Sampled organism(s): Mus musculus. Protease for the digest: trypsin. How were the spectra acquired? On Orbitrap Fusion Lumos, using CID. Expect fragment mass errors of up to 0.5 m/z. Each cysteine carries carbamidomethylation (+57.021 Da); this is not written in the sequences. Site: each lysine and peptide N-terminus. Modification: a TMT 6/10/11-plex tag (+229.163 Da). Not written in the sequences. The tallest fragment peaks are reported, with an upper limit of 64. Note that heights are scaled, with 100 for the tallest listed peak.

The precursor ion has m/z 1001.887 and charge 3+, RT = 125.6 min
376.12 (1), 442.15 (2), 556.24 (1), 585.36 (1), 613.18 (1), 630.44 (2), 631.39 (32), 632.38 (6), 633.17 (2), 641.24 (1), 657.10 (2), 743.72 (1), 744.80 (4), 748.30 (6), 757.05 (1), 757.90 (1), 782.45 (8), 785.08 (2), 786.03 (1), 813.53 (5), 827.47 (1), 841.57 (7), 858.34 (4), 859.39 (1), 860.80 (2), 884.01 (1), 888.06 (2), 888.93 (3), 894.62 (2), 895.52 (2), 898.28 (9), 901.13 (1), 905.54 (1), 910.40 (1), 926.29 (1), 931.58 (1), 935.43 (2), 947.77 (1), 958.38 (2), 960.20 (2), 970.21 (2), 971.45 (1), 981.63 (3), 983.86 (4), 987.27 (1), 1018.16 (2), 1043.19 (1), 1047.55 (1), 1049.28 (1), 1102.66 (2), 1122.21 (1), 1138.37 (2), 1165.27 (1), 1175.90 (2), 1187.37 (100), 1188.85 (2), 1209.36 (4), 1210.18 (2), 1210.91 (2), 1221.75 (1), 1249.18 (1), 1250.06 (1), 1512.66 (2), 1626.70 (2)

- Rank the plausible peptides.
  LVNPEPGYNVSLLYDLENLPASK
Probability correct: 99%

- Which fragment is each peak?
  631.39 [y4]; 632.38 [y4 iso1]; 782.45 [b5]; 813.53 [b13^2]; 841.57 [y6-NH3]; 858.34 [y6]; 859.39 [y6 iso1]; 1187.37 [b19^2]

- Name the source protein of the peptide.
  Actin-related protein 2/3 complex subunit 2 (Arpc2, Q9CVB6), residues 84 to 106.

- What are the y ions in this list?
  y4 and y6.